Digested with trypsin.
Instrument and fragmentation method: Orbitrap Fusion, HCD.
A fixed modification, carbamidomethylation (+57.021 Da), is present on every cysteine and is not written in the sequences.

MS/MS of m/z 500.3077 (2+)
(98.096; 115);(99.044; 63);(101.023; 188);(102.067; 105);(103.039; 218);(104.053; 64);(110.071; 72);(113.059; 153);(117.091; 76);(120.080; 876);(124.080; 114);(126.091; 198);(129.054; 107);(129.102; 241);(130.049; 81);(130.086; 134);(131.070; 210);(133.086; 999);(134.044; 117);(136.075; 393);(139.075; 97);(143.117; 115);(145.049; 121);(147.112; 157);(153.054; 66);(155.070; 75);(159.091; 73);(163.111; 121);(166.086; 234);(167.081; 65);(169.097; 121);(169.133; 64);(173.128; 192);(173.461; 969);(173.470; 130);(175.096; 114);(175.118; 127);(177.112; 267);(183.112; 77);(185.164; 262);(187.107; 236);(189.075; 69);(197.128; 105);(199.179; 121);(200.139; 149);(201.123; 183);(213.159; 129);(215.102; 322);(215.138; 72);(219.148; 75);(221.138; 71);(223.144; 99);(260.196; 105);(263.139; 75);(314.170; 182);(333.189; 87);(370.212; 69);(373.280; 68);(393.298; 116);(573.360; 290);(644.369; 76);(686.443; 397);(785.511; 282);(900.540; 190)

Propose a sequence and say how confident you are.
VDVIAELLK
Reliability: firm, 99%
Next best: none in contention

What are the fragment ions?
y1 (147.112) | y2 (260.196) | y3 (373.280) | y5 (573.360) | y6 (686.443) | y7 (785.511) | y8 (900.540) | b2 (215.102) | b3 (314.170) | y1-H2O (129.102) | y1-NH3 (130.086) | a2 (187.107)

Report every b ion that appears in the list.
b2 and b3.

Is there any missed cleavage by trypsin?
No, none.

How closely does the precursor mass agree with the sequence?
m/z calculated: 500.3079. Resulting error: -0.4 ppm.